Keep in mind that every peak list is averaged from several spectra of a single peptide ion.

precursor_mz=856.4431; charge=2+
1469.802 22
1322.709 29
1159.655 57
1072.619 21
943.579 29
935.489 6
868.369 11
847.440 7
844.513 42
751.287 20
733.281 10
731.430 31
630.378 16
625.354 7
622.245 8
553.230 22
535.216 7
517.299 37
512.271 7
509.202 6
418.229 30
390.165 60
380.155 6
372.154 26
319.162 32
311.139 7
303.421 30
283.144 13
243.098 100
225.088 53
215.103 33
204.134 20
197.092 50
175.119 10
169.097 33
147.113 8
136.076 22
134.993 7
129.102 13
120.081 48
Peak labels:
immonium F	120.08
y1-H2O	129.10
immonium Y	136.08
y1	147.11
y2	204.13
a2	215.10
b2-H2O	225.09
b2	243.10
internal FY-CO	283.14
internal FY	311.14
y3	319.16
b3-H2O	372.15
b3	390.17
y4	418.23
y5	517.30
b4-H2O	535.22
b4	553.23
b5-H2O	622.25
y6	630.38
y7	731.43
b6-H2O	751.29
y8	844.51
precursor-H2O²⁺	847.44
b7	868.37
y9	943.58
y10	1072.62
y11	1159.66
y12	1322.71
y13	1469.80
Top hit: (+42.01)-AEFYSEVLTIVVDGK, 0.99
PTMs: acetylation on the N-terminus
Chemical formula: C79H122N16O26
Monoisotopic mass: 1710.8716 Da
Bonds covered: 13 of 14

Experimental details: The sample under study is from Escherichia coli. The data were collected using HCD fragmentation.